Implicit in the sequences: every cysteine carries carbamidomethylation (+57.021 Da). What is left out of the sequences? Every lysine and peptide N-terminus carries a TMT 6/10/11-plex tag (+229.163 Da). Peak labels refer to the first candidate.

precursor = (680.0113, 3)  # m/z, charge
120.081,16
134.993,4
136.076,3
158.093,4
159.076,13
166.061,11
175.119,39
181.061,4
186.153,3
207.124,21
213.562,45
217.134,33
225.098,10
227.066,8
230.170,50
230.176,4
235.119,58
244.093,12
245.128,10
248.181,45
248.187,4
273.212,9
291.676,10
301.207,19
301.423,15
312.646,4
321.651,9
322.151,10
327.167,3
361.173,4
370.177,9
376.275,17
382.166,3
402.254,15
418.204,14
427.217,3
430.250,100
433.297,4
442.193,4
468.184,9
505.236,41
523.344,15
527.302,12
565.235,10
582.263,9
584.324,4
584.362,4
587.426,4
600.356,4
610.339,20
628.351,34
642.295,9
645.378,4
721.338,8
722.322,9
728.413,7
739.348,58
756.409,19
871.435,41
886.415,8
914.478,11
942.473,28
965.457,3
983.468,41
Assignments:
ion	m/z
y1 +R	175.12
y4 +AGD	418.20
y5 +S	505.24
y6 +H	642.30
y6²⁺	321.65
y7 +P	739.35
y7²⁺	370.18
y8 +F	886.42
y9 +P	983.47
b1 +A	301.21
b2 +E	430.25
b3 +P	527.30
b4 +T	628.35
b5 +Q	756.41
b6 +N(+0.98)	871.44
b7 +A	942.47
y1-NH3	158.09
y6-H2O²⁺	312.65
y7-H2O	721.34
y7-NH3	722.32
y7-H2O²⁺	361.17
y9-H2O	965.46
b4-H2O	610.34
a1	273.21
a2	402.25
a4	600.36
a5	728.41
a7	914.48
SA internal	159.08
PH-CO internal	207.12
PF-CO internal	217.13
HS internal	225.10
PH internal	235.12
QN(+0.98) internal	244.09
PF internal	245.13
PHS internal	322.15
PTQ internal	327.17
PTQN(+0.98) internal	442.19
PHSAGD internal	565.24
Imm-F	120.08
intact tag	230.17
Hits:
1. AEPTQN(+0.98)ALPFPHSAGDR, very high
Modified residues: deamidation on N6 | Calculated monoisotopic mass: 2037.0119 Da | Mass error: +0.1 ppm | Intensity explained: 78% | Backbone bonds with an ion: 14 of 16 | Protein: Homer protein homolog 1 (Homer1, Q9Z2Y3) | Organism: Mus musculus | Observed mass: 2037.012 Da

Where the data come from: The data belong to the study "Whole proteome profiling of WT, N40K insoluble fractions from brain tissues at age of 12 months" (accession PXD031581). Material from Mus musculus was analysed. Sample details: run type: fraction series; material: hippocampus; time: 12 months of age; extract: RIPA-insoluble fraction (8 M urea, 2% SDS); tmt mix: wild type and N40K transgenic; fraction: 28. Proteins were cut into peptides with trypsin. Run on Q Exactive HF, fragmented with HCD.